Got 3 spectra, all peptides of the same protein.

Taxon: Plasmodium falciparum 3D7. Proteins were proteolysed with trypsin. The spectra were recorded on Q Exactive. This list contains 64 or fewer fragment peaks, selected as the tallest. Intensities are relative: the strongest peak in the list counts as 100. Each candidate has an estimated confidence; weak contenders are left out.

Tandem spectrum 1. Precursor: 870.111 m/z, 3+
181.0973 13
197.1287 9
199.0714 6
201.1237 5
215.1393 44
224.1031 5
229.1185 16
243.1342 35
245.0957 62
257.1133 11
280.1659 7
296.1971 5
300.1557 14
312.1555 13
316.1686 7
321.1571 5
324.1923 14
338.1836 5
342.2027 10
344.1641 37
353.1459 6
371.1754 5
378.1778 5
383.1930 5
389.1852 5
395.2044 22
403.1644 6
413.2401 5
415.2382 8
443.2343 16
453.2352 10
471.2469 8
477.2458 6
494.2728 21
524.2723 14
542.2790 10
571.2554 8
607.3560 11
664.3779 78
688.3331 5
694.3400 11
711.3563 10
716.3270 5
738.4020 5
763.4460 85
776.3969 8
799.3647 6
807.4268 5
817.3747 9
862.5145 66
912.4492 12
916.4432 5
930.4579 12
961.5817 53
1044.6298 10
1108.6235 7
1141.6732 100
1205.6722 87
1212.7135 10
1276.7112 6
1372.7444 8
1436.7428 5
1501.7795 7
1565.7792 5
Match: EIVEAC[Propionamide]TIIEC[Carbamidomethyl]APM[Oxidation]VVVGIVGYR [high, 85%]
Interpreted peaks: 338.1836: y2; 395.2044: y3; 494.2728: y4; 607.3560: y5; 664.3779: y6; 763.4460: y7; 862.5145: y8; 961.5817: y9; 1108.6235: y10; 1205.6722: y11; 1276.7112: y12; 1436.7428: y13; 1565.7792: y14; 243.1342: b2; 342.2027: b3; 471.2469: b4; 542.2790: b5; 716.3270: b6; 817.3747: b7; 930.4579: b8; 321.1571: y2-NH3; 378.1778: y3-NH3; 477.2458: y4-NH3; 1141.6732: y11-CH4SO; 1212.7135: y12-CH4SO; 1372.7444: y13-CH4SO; 1501.7795: y14-CH4SO; 324.1923: b3-H2O; 453.2352: b4-H2O; 524.2723: b5-H2O; 799.3647: b7-H2O; 912.4492: b8-H2O; 215.1393: a2; 688.3331: a6; 201.1237: int(VE-CO); 229.1185: int(VE); 245.0957: int(PM[Oxidation]); 300.1557: int(VEA); 344.1641: int(PM[Oxidation]V); 371.1754: int(C[Propionamide]TI-H2O); 389.1852: int(C[Propionamide]TI); 403.1644: int(IEC[Carbamidomethyl]); 413.2401: int(IVEA); 443.2343: int(PM[Oxidation]VV)

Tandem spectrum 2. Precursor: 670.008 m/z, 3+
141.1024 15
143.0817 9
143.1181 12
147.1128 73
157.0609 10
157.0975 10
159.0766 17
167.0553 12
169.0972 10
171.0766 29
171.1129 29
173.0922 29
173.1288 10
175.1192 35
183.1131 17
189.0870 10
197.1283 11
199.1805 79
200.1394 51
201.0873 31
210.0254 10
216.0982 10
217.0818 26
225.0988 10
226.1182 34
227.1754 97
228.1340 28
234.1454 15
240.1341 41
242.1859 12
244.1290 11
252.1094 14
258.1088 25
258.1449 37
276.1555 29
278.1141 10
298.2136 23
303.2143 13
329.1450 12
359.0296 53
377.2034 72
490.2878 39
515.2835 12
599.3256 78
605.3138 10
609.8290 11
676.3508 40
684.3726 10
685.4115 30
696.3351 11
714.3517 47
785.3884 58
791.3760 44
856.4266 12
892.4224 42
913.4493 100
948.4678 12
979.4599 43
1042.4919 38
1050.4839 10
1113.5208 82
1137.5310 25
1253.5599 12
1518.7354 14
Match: IGLKTDKN[Deamidated]SASTDADITEK [high, 85%]
Interpreted peaks: 147.1128: y1; 276.1555: y2; 377.2034: y3; 490.2878: y4; 605.3138: y5; 676.3508: y6; 791.3760: y7; 892.4224: y8; 979.4599: y9; 1137.5310: y11; 171.1129: b2; 515.2835: b10(2+); 1518.7354: b15; 258.1449: y2-H2O; 143.1181: a2

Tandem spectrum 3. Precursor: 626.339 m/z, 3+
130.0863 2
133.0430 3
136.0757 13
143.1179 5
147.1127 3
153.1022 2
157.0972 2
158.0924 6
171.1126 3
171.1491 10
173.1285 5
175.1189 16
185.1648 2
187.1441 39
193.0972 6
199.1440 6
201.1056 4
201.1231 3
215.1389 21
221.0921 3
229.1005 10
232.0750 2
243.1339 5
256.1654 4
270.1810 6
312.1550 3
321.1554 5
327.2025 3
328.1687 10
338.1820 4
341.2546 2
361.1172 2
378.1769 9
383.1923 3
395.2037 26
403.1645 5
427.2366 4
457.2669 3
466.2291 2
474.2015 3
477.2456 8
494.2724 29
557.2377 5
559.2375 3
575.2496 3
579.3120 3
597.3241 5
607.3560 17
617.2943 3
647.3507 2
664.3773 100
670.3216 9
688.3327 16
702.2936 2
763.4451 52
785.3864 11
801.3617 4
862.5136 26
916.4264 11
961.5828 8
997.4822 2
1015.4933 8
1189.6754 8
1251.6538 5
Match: TIIEC[Carbamidomethyl]APMVVVGIVGYR [very high, 99%]
Interpreted peaks: 175.1189: y1; 338.1820: y2; 395.2037: y3; 494.2724: y4; 607.3560: y5; 664.3773: y6; 763.4451: y7; 862.5136: y8; 961.5828: y9; 1189.6754: y11; 215.1389: b2; 457.2669: b4; 617.2943: b5; 688.3327: b6; 785.3864: b7; 916.4264: b8; 1015.4933: b9; 158.0924: y1-NH3; 321.1554: y2-NH3; 378.1769: y3-NH3; 477.2456: y4-NH3; 647.3507: y6-NH3; 670.3216: b6-H2O; 997.4822: b9-H2O; 187.1441: a2; 143.1179: int(GI-CO); 157.0972: int(VG); 171.1126: int(GI); 171.1491: int(VV-CO); 193.0972: int(GY-CO); 199.1440: int(VV); 201.1056: int(PM-CO); 221.0921: int(GY); 229.1005: int(PM); 232.0750: int(C[Carbamidomethyl]A); 243.1339: int(IE); 256.1654: int(VVG); 270.1810: int(VGI); 327.2025: int(GIVG); 328.1687: int(PMV); 361.1172: int(EC[Carbamidomethyl]A); 403.1645: int(IEC[Carbamidomethyl]); 427.2366: int(PMVV); 474.2015: int(IEC[Carbamidomethyl]A); 133.0430: imm(C(cam)); 136.0757: imm(Y)

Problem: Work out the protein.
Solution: 60S ribosomal protein L3 (PF3D7_1027800, Q8IJC6).

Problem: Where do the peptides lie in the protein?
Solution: EIVEACTIIECAPMVVVGIVGYR (71-93), TIIECAPMVVVGIVGYR (77-93), IGLKTDKNSASTDADITEK (282-300).

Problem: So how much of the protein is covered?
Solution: 42 of 386 residues, which is 11%.